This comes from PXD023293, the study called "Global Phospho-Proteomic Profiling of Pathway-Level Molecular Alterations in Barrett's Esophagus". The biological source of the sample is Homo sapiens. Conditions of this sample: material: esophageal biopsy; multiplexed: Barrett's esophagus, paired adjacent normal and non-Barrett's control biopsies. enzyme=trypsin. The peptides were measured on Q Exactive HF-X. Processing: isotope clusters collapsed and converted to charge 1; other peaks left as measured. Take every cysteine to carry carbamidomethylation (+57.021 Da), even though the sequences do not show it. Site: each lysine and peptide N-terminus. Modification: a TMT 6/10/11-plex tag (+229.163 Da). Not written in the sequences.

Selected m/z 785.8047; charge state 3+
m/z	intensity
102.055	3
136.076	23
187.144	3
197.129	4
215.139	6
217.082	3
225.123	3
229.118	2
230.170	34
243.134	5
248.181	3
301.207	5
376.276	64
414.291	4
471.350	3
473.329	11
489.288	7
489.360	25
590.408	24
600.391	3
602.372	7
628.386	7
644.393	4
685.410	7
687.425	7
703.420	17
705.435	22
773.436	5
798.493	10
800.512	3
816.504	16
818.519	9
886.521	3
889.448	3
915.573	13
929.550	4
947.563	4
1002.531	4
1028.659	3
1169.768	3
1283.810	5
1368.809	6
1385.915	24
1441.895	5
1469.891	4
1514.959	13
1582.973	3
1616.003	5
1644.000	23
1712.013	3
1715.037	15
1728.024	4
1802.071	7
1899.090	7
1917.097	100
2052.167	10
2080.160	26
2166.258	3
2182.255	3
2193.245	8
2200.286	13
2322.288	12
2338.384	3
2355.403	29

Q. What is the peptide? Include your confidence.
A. ALVDALKNWIEGNPK
Assignment confidence: near certain

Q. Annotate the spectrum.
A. 376.28 (y1 +K), 473.33 (y2 +P), 644.39 (y4 +GN), 773.44 (y5 +E), 886.52 (y6 +I), 1728.02 (y11), 301.21 (b1 +A), 414.29 (b2 +L), 628.39 (b4 +VD), 1169.77 (b7 +ALK), 1283.81 (b8 +N), 1469.89 (b9 +W), 1582.97 (b10 +I), 1712.01 (b11 +E), 600.39 (a4), 1441.90 (a9), 2355.40 (p), 102.06 (immonium E), 230.17 (intact tag)

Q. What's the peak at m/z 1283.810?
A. Ion b8 is the peak at m/z 1283.810: the first 8 residues (ALVDALKN), charge 1+.